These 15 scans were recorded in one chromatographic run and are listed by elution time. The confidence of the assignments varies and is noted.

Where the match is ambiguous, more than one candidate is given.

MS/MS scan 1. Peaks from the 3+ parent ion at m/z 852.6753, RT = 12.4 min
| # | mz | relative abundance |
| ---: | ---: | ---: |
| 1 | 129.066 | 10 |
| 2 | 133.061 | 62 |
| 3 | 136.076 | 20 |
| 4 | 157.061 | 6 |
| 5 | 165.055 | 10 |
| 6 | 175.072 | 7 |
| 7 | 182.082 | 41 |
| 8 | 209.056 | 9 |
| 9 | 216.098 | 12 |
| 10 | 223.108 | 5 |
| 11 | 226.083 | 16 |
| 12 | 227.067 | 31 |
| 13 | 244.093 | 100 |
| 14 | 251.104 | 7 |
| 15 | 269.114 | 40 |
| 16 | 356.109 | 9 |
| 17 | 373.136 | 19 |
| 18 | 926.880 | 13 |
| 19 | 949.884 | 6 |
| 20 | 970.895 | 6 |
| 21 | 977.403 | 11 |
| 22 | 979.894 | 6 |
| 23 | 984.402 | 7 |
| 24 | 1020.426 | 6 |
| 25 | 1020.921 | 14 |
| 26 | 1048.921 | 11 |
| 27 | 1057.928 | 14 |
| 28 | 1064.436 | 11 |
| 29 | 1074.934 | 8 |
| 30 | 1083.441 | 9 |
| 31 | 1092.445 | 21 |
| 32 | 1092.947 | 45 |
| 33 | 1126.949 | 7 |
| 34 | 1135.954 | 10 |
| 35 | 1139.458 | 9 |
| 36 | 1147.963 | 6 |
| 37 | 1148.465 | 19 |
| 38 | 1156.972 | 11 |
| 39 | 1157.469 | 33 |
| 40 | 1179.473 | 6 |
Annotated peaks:
y1 +Y: 182.08
y2 +S: 269.11
y11: 1083.44
y21^2+: 1020.43
y23^2+ +GS: 1092.45
y24^2+ +E: 1156.97
b2 +DQ: 244.09
b3 +E: 373.14
b20^2+: 949.88
y2-H2O: 251.10
y24-H2O^2+: 1147.96
y24-NH3^2+: 1148.47
b2-H2O: 226.08
b2-NH3: 227.07
b3-NH3: 356.11
b21-H2O^2+: 984.40
b22-NH3^2+: 1048.92
b24-NH3^2+: 1135.95
b25-NH3^2+: 1179.47
a2: 216.10
internal SS-H2O: 157.06
internal SS: 175.07
immonium Y: 136.08
y21^2+ isotope: 1020.92
y23^2+ isotope: 1092.95
Candidate: DQEGSSTGQSSSHGQHGSGSSQSSSY (strong, 90%)

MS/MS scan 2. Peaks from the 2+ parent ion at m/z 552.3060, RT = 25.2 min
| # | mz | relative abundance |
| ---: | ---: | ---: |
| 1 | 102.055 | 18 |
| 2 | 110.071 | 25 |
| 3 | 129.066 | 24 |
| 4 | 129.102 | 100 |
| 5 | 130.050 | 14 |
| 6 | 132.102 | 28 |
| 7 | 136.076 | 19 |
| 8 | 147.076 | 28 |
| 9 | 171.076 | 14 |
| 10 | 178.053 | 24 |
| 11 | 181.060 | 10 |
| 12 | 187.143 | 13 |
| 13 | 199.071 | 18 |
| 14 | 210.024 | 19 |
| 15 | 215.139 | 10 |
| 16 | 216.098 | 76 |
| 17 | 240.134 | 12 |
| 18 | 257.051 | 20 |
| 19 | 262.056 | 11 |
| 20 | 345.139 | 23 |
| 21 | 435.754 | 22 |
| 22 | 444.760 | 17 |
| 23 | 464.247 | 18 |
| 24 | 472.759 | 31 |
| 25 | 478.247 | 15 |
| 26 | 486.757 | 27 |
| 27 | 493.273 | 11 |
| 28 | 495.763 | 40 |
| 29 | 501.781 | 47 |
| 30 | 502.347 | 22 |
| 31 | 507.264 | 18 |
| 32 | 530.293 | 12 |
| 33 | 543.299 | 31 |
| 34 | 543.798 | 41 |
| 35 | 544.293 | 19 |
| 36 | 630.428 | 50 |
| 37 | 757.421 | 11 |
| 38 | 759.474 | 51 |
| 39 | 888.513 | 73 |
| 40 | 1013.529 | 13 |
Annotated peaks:
y1 +L: 132.10
y5: 630.43
y6 +E: 759.47
y7 +E: 888.51
y7^2+: 444.76
y8^2+ +N: 501.78
b2 +TN: 216.10
b3 +E: 345.14
b8^2+: 486.76
y7-H2O^2+: 435.75
y8-NH3^2+: 493.27
b2-NH3: 199.07
b8-NH3^2+: 478.25
precursor-H2O^2+: 543.30
internal TL-CO: 187.14
internal TL: 215.14
immonium E: 102.06
precursor-H2O^2+ isotope: 543.80
Candidate: TNEEKRTLL (very strong, 98%)

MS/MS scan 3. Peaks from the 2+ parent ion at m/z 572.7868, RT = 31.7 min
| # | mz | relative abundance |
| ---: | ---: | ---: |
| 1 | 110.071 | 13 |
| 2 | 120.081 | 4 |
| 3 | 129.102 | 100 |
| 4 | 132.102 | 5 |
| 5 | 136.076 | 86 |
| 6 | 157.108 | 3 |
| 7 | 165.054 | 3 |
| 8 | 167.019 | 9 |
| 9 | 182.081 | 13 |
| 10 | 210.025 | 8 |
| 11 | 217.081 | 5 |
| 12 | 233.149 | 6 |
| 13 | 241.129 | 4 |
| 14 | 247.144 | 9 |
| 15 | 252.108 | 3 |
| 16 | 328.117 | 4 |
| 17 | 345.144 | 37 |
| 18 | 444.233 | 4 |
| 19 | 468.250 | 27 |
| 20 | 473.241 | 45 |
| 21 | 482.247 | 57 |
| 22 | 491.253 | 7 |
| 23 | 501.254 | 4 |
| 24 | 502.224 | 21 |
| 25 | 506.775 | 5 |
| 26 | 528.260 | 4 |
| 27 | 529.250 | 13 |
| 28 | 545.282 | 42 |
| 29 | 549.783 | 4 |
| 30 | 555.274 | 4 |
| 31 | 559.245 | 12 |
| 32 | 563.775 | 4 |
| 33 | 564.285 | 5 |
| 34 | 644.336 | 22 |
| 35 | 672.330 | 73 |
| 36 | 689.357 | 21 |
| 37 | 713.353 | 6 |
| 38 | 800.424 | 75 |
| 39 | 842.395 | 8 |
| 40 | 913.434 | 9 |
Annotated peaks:
y1 +Y: 182.08
y2 +Y: 345.14
y3 +K: 473.24
b4: 502.22
b5 +G: 559.25
b6 +L: 672.33
b7 +K: 800.42
b8^2+ +Y: 482.25
b2-NH3: 241.13
a6: 644.34
precursor-H2O^2+: 563.78
immonium Y: 136.08
Candidate: TREDGLKYY (very strong, 99%)

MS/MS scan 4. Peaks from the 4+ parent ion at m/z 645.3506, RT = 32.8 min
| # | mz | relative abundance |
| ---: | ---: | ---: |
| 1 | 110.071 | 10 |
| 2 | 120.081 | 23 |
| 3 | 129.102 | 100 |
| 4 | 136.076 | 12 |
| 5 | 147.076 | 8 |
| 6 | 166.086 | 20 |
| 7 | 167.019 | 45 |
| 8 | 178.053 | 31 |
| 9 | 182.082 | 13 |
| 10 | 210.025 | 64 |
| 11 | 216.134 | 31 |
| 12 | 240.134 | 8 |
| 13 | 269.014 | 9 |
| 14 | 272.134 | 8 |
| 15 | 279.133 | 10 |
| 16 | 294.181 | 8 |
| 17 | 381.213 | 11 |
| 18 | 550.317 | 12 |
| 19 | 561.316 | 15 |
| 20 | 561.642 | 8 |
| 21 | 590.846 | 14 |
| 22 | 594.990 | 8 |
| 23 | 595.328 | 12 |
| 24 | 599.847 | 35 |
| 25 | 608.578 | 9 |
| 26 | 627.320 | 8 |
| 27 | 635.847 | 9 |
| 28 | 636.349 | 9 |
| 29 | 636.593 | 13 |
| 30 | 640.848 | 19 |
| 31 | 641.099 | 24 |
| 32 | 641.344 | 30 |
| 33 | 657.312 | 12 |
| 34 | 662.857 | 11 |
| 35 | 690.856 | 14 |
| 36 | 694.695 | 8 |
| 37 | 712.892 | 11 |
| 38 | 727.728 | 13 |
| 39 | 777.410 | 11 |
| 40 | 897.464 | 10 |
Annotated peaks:
y1 +F: 166.09
y2 +K: 294.18
y3 +S: 381.21
y8: 897.46
y12^2+: 690.86
b10^2+: 550.32
b11^2+ +V: 599.85
b13^2+ +PE: 712.89
b14^2+ +E: 777.41
b15^3+ +K: 561.32
b16^3+ +T: 594.99
b11-H2O^2+: 590.85
precursor-H2O^4+: 640.85
precursor-NH3^4+: 641.10
immonium F: 120.08
b16^3+ isotope: 595.33
Candidate: ERAKISQGTKVPEEKTTNTVSKF (strong, 90%)

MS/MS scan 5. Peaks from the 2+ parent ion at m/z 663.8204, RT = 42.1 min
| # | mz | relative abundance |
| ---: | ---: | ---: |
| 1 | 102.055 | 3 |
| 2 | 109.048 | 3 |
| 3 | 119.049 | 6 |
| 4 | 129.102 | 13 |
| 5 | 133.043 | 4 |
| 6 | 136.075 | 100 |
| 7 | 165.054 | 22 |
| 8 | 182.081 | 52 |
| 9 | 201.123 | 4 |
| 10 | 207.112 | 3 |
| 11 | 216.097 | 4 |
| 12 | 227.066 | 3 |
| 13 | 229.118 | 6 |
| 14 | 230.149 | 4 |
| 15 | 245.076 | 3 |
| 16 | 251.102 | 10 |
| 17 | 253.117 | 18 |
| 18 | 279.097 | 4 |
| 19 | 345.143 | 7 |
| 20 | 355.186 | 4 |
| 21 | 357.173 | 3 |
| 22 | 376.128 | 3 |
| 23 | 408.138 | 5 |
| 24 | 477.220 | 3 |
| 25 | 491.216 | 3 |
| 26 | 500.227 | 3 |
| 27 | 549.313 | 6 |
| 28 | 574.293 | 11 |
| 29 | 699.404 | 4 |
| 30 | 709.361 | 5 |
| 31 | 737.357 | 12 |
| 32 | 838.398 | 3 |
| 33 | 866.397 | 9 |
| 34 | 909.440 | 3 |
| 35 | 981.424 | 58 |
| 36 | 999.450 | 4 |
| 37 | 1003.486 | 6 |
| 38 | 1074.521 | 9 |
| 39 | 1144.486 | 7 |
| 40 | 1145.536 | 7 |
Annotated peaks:
y1 +Y: 182.08
y2 +A: 253.12
b2 +TK: 230.15
b6: 699.40
b9 +C[Carbamidomethyl]SG: 1003.49
b10 +A: 1074.52
internal VE-CO: 201.12
internal SGA: 216.10
internal VE: 229.12
internal VEQ: 357.17
internal C[Carbamidomethyl]SGA: 376.13
immonium E: 102.06
immonium C(cam): 133.04
immonium Y: 136.08
Candidate: TKVEQLC[Carbamidomethyl]SGAAY (strong, 90%)

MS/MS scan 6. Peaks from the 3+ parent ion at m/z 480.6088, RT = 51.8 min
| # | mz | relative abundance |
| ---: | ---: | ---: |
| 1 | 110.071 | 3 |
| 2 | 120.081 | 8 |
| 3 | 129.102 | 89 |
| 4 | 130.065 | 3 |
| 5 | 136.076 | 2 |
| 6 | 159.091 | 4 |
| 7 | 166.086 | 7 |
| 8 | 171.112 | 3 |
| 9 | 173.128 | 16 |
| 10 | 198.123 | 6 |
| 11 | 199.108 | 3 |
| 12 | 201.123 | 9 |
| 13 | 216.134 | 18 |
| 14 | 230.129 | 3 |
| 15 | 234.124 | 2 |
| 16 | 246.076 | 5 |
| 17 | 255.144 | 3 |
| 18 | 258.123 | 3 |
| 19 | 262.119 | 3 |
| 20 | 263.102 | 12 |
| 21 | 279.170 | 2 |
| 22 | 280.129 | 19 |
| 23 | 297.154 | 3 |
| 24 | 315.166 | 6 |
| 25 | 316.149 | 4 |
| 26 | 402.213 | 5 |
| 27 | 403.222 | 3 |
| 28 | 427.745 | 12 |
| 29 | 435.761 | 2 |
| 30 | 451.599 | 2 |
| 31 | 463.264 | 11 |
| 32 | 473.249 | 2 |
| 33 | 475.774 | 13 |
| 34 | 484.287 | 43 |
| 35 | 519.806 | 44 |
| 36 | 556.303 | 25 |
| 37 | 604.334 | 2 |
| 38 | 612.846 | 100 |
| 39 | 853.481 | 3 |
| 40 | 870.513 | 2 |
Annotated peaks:
y7: 870.51
y7^2+: 435.76
y8^2+ +P: 484.29
y9^2+ +A: 519.81
y10^2+ +W: 612.85
y11^3+ +K: 451.60
b2 +SK: 216.13
b3 +W: 402.21
b4 +A: 473.25
y7-NH3: 853.48
y8-NH3^2+: 475.77
y10-NH3^2+: 604.33
b2-H2O: 198.12
b2-NH3: 199.11
internal WA-CO: 230.13
internal WA: 258.12
immonium W: 159.09
Candidate: SKWAPPLERSRL (strong, 90%)

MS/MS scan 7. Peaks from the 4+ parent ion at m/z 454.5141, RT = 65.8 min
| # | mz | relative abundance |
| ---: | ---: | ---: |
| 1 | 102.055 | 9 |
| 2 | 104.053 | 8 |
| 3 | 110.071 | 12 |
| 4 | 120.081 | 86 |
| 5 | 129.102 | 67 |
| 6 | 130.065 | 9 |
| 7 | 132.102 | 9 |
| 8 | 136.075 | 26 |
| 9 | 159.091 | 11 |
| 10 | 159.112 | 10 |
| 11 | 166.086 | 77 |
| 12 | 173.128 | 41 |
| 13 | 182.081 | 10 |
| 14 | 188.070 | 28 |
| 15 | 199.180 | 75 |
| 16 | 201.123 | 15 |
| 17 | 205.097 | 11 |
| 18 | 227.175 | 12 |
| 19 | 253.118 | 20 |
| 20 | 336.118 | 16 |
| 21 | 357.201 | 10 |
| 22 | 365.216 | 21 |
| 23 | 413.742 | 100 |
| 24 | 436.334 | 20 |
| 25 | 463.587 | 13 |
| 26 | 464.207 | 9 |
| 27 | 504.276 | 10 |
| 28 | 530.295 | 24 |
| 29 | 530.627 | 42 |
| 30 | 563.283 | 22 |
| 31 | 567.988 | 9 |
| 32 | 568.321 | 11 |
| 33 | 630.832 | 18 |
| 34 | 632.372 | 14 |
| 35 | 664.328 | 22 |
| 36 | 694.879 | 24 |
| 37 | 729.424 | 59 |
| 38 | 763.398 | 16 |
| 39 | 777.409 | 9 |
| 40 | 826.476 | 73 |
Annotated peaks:
y1 +L: 132.10
y4 +SRE: 504.28
y5 +K: 632.37
y6 +P: 729.42
y6^2+: 365.22
y7 +P: 826.48
y7^2+: 413.74
y11^2+: 630.83
y12^2+ +K: 694.88
y12^3+: 463.59
y14^3+ +SL: 530.30
y15^3+ +I: 567.99
b2 +LI: 227.18
a2: 199.18
internal IS-CO: 173.13
internal IS: 201.12
internal DGY: 336.12
immonium E: 102.06
immonium Y: 136.08
y14^3+ isotope: 530.63
y15^3+ isotope: 568.32
Candidate: LISLKDGYVPPKSREL (very strong, 99%)

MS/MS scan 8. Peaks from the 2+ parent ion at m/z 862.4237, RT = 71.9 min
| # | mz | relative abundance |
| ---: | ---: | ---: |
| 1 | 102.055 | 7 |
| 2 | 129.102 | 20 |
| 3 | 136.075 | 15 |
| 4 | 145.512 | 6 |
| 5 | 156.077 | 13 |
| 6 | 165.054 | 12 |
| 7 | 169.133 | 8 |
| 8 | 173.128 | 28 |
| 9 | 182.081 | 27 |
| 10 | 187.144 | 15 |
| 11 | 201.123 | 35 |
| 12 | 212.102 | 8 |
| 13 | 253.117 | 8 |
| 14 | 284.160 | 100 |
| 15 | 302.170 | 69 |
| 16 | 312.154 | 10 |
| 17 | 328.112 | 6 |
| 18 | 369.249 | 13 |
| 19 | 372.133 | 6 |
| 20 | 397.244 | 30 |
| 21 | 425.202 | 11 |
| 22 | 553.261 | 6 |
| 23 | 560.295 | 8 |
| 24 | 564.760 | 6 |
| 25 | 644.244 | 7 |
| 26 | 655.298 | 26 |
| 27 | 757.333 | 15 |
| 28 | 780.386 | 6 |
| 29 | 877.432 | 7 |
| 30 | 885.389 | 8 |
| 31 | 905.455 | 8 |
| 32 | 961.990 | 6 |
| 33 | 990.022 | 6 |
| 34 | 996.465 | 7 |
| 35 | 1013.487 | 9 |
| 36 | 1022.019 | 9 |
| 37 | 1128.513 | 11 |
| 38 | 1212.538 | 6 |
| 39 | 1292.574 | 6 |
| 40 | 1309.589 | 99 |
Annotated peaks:
y1 +Y: 182.08
y3 +KD: 425.20
y4 +Q: 553.26
y6 +NI: 780.39
y8 +SE: 996.47
y10 +SE: 1212.54
y11 +P: 1309.59
y11^2+: 655.30
b2 +SL: 201.12
b3 +T: 302.17
b3-H2O: 284.16
b4-H2O: 397.24
a2: 173.13
immonium E: 102.06
immonium Y: 136.08
Candidate: SLTIPSESENIQKDY (very strong, 99%)

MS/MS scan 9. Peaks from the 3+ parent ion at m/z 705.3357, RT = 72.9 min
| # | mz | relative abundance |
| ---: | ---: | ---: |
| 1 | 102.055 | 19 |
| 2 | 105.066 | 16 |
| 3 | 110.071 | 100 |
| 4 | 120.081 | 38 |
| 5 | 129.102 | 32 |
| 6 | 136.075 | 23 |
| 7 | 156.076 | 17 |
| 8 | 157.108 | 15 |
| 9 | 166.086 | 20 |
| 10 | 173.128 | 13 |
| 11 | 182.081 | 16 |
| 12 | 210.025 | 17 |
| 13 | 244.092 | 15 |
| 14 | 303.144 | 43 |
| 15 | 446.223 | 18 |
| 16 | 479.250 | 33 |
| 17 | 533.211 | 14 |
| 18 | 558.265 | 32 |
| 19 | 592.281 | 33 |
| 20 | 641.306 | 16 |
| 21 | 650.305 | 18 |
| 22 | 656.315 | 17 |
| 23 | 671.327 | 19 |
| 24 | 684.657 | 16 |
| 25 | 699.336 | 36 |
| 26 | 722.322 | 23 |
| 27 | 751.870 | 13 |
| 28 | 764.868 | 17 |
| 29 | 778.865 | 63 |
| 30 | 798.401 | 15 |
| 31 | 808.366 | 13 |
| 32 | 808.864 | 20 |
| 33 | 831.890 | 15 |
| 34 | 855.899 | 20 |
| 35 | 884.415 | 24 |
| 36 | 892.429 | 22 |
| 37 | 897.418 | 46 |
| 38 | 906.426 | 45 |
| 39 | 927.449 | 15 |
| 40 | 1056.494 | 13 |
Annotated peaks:
y1 +F: 166.09
y2 +H: 303.14
y5 +PGT: 558.27
b10^2+: 592.28
b12^2+ +EM: 722.32
b13^2+ +L: 778.87
b15^2+ +PG: 855.90
b16^2+ +T: 906.43
b16-H2O^2+: 897.42
immonium E: 102.06
immonium H: 110.07
immonium F: 120.08
Candidate: RHPEARSSFDEMLPGTHF (strong, 90%)

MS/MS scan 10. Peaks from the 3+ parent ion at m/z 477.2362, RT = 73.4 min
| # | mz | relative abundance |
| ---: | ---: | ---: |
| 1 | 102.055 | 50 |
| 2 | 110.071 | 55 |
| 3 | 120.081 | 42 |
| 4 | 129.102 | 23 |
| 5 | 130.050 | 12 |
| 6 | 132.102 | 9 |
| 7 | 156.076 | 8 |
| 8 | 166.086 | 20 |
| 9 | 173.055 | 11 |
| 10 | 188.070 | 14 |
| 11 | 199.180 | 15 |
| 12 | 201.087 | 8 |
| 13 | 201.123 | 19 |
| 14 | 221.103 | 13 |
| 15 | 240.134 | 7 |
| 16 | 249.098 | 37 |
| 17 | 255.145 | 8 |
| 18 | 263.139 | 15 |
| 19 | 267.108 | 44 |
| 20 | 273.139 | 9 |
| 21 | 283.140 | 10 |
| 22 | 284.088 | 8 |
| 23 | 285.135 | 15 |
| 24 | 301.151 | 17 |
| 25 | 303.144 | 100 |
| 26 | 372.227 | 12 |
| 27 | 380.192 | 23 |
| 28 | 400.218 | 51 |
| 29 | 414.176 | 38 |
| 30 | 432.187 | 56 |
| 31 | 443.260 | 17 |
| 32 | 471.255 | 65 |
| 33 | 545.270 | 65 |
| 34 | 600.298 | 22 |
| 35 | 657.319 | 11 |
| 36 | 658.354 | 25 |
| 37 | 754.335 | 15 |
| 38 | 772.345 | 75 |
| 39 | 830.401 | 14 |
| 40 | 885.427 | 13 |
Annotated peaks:
y1 +F: 166.09
y2 +H: 303.14
y3 +E: 432.19
y4 +I: 545.27
y4^2+: 273.14
y5 +L: 658.35
y7 +GD: 830.40
b3 +KGD: 301.15
b4 +V: 400.22
b5 +A: 471.26
b6 +E: 600.30
b7 +G: 657.32
b8 +D: 772.35
b9 +L: 885.43
y2-H2O: 285.14
y3-H2O: 414.18
b3-H2O: 283.14
b8-H2O: 754.34
a5: 443.26
internal GD: 173.06
internal AE: 201.09
internal EH-H2O: 249.10
internal EH: 267.11
internal IEH: 380.19
immonium E: 102.06
immonium H: 110.07
immonium F: 120.08
Candidate: KGDVAEGDLIEHF (very strong, 99%)

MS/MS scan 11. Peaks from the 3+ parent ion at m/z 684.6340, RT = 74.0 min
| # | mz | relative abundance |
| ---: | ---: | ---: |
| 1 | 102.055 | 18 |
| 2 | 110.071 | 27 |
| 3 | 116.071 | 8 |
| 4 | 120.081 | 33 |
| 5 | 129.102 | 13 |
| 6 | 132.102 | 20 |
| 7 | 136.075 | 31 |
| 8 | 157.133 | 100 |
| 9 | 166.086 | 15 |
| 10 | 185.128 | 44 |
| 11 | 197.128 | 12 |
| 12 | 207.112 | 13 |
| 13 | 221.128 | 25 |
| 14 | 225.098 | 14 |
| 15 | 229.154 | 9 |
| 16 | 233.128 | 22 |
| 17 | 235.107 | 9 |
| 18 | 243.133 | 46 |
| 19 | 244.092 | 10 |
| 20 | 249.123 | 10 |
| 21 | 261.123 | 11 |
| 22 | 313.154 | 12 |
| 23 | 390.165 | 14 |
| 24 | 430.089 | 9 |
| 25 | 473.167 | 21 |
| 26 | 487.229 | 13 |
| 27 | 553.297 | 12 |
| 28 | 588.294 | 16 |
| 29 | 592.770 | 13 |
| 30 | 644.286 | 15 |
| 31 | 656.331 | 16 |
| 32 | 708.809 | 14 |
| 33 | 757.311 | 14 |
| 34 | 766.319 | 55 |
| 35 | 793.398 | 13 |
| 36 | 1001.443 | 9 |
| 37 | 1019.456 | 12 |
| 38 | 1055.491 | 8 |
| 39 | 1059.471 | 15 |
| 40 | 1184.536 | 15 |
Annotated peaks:
y1 +L: 132.10
b2 +HS: 225.10
b4 +YV: 487.23
b9: 1059.47
b11^2+ +PM: 644.29
b12^2+ +E: 708.81
b13^2+ +D: 766.32
y2-H2O: 243.13
b13-H2O^2+: 757.31
internal PYE: 390.17
internal EDPM: 473.17
immonium E: 102.06
immonium H: 110.07
immonium Y: 136.08
Candidate: HSYVKAEEDPMEDPYEL (strong, 90%)

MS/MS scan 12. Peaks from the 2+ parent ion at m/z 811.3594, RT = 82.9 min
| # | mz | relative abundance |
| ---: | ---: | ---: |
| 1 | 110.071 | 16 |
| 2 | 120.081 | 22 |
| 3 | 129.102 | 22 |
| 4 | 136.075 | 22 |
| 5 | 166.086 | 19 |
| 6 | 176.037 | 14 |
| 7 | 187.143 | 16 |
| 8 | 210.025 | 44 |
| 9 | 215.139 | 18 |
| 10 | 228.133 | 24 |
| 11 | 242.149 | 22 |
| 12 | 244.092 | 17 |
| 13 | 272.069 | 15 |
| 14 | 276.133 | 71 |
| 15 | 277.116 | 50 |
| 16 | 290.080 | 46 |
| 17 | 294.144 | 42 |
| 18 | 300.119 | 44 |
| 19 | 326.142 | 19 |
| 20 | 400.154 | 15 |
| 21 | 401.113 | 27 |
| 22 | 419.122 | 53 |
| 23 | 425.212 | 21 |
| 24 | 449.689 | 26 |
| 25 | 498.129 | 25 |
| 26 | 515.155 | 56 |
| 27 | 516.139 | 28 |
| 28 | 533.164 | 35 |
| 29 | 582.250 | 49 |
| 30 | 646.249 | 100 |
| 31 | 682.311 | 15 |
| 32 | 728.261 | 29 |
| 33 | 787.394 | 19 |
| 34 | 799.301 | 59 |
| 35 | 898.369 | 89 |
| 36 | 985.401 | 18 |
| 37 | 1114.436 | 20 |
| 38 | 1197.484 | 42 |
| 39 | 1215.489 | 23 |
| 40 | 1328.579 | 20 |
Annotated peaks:
y1 +F: 166.09
y2 +Q: 294.14
b7: 728.26
b8 +A: 799.30
b8^2+: 400.15
b9 +V: 898.37
b9^2+: 449.69
b10 +S: 985.40
b11 +E: 1114.44
b12 +T: 1215.49
b13 +L: 1328.58
y2-H2O: 276.13
y2-NH3: 277.12
b12-H2O: 1197.48
immonium H: 110.07
immonium F: 120.08
Candidate: HMDASGEAVSETLQF (very strong, 99%)

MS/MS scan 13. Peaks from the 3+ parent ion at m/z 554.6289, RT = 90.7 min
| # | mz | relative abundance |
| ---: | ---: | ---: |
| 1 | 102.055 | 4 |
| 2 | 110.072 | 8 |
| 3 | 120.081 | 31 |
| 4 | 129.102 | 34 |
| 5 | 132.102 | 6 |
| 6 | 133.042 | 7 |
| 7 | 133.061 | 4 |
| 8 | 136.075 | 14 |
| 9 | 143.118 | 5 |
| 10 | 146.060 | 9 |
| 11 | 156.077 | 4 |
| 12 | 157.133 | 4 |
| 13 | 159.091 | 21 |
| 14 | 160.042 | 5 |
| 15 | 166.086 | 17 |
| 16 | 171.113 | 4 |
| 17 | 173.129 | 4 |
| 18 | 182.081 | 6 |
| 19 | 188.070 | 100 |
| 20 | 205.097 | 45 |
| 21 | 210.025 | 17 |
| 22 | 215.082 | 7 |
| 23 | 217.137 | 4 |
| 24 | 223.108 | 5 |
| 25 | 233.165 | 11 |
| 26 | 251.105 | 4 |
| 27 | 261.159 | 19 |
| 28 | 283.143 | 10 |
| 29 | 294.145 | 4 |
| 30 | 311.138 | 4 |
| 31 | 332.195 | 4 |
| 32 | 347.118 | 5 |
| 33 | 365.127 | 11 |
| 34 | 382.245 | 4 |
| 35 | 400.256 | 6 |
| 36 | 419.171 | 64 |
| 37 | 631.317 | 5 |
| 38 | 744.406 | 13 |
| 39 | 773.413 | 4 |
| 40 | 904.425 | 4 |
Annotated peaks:
y1 +W: 205.10
b4: 400.26
b4-H2O: 382.25
immonium E: 102.06
immonium W: 159.09
Candidate: GTKLGSDIKLEDSLW (weak, 60%)

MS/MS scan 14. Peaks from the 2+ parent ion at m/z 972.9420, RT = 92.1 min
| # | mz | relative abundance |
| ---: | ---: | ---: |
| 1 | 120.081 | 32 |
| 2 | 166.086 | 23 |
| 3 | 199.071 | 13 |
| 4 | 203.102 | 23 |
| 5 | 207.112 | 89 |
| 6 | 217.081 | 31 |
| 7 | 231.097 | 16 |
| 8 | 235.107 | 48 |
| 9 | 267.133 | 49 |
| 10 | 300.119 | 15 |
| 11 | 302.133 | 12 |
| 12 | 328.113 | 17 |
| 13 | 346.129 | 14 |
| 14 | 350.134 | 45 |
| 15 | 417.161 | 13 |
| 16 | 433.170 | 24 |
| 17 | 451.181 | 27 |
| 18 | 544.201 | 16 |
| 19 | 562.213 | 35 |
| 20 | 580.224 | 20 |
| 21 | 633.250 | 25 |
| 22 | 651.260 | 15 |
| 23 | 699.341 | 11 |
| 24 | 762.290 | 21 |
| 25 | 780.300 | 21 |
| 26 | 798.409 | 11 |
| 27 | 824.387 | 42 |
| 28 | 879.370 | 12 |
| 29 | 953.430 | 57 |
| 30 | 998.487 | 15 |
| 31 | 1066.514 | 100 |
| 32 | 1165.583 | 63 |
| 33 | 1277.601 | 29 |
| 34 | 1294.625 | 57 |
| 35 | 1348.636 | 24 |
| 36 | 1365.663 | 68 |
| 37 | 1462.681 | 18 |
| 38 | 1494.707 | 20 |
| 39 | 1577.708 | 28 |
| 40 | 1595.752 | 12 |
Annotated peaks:
y1 +F: 166.09
y2 +T: 267.13
y7: 824.39
y8 +E: 953.43
y9 +L: 1066.51
y10 +V: 1165.58
y11 +E: 1294.63
y12 +A: 1365.66
y13 +E: 1494.71
y14 +T: 1595.75
b2 +SF: 235.11
b3 +D: 350.13
b4 +T: 451.18
b5 +E: 580.22
b6 +A: 651.26
b7 +E: 780.30
b8 +V: 879.37
b11 +LER: 1277.60
b12 +A: 1348.64
b13 +N: 1462.68
b14 +D: 1577.71
b4-H2O: 433.17
b5-H2O: 562.21
b6-H2O: 633.25
b7-H2O: 762.29
a2: 207.11
internal DT-H2O: 199.07
internal TT: 203.10
internal DT: 217.08
internal TE: 231.10
internal TEA: 302.13
internal DTEA: 417.16
immonium F: 120.08
Candidate: SFDTEAEVLERANDTTF (very strong, 99%)

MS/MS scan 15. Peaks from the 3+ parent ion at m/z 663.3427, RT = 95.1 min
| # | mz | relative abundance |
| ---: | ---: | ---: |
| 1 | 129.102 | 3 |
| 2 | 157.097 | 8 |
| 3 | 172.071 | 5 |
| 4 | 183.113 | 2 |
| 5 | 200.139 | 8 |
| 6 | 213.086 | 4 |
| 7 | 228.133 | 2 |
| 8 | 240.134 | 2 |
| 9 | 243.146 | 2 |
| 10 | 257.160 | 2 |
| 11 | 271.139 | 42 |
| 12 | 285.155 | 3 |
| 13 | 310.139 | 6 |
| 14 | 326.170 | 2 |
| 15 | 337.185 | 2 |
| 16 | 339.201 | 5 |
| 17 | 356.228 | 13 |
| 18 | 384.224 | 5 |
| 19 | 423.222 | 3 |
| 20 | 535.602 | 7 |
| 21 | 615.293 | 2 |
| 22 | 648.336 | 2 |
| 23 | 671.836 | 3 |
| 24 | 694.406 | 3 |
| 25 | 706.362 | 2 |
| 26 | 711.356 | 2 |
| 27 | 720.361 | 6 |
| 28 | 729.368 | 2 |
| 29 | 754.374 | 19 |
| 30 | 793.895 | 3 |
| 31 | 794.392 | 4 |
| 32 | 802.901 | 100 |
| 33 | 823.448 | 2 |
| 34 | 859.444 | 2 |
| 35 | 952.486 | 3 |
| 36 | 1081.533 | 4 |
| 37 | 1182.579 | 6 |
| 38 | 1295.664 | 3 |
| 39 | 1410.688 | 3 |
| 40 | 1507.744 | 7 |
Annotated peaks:
y5: 694.41
y6 +E: 823.45
y7 +E: 952.49
y8 +E: 1081.53
y9 +T: 1182.58
y10 +I: 1295.66
y10^2+: 648.34
y11 +D: 1410.69
y12 +P: 1507.74
y12^2+: 754.37
y13^2+ +P: 802.90
y14^2+ +L: 859.44
b2 +VG: 157.10
b3 +N: 271.14
b4 +L: 384.22
y13-H2O^2+: 793.90
y13-NH3^2+: 794.39
a2: 129.10
a3: 243.15
a4: 356.23
internal GN: 172.07
internal NL-CO: 200.14
internal PD: 213.09
internal NL: 228.13
internal GNL: 285.16
internal PPD: 310.14
internal PDI: 326.17
internal LPPD: 423.22
Candidate: VGNLPPDITEEEMRKLF (very strong, 99%)

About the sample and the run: The sample comes from Homo sapiens. The protease used was chymotrypsin. Instrument used: Q Exactive Plus. Fragmentation used: HCD.